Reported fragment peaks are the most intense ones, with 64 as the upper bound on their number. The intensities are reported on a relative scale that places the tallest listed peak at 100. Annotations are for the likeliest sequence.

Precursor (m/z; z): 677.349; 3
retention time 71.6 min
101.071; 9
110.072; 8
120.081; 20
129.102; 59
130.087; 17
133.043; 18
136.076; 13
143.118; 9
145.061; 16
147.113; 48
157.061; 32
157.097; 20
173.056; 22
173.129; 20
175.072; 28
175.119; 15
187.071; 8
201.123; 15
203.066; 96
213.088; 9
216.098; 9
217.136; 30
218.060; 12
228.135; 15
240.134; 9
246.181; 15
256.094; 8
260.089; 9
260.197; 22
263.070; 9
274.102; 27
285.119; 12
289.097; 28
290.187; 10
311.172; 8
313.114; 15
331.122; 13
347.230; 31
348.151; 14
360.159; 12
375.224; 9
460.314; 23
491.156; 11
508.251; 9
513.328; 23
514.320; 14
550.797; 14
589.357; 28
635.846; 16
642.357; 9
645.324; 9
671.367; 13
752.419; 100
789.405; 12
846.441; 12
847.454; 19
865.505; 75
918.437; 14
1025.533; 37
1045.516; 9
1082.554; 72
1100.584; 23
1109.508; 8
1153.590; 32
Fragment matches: 147.113 = y(1) +K; 1100.584 = y(10); 550.797 = y(10)++; 635.846 = y(12)++ +GI; 671.367 = y(13)++ +A; 157.097 = b(2) +GV; 130.087 = y(1)-NH3; 129.102 = a(2); 216.098 = int(GAS); 228.135 = int(GIG); 101.071 = imm(Q); 110.072 = imm(H); 120.081 = imm(F)
Candidate sequences:
* GVSSQETAGIGASAH(cam)LVNFK | 35%
* anything else | 65%
Measured neutral mass: 2029.025 Da

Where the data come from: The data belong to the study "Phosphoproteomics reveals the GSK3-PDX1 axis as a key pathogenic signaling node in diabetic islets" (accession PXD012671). The study's record names Homo sapiens and Mus musculus. Recorded for this sample: material: pancreatic islets. Digestion of the proteins employed trypsin. The peptide ions were fragmented by HCD; the mass spectrometer was Q Exactive.